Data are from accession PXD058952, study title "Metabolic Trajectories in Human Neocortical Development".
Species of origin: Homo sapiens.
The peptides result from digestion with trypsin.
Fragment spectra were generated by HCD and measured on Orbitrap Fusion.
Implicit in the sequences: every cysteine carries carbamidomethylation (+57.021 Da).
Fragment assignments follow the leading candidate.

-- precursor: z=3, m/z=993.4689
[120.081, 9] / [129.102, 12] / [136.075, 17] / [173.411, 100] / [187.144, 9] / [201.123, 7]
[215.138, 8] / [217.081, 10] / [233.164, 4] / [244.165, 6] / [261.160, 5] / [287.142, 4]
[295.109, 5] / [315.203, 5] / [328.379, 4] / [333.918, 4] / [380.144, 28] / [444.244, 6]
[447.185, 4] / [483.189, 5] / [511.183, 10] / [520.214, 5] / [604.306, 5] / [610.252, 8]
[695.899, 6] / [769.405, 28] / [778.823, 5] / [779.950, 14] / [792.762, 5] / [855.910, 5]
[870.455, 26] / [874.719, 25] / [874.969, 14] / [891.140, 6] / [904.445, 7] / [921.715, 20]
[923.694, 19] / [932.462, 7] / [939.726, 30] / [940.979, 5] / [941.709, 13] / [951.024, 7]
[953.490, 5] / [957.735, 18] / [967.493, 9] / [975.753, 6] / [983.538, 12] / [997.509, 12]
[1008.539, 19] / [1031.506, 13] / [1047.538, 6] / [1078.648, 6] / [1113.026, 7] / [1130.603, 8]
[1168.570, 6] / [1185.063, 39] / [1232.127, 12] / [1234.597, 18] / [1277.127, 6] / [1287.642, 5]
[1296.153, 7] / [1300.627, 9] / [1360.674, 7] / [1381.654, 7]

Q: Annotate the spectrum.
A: imm F 120.081; y_1-18 129.102; imm Y 136.075; b_2 217.081; y_2 244.165; y_3 315.203; b_3 380.144; y_4 444.244; a_4 483.189; b_4 511.183; b_5 610.252; y_7 769.405; y_8 870.455; y_9 983.538; y_18^2 1031.506; y_10 1130.603; y_21^2 1185.063; y_22^2 1234.597; y_24^2 1381.654

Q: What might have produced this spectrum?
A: TDYMVGSYGPRAEEYEFLTPVEEAPK (prob. 99%)

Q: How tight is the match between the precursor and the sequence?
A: Calc. m/z 993.4637, error +5.3 ppm.

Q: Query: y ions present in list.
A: y2, y3, y4, y7, y8, y9, y10, y18, y21, y22 and y24.

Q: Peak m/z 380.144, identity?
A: That's b_3 at m/z 380.144, in other words the first 3 residues (TDY), charge 1+.

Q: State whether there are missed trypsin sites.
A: Cleavage did not occur after R11; the total is 1.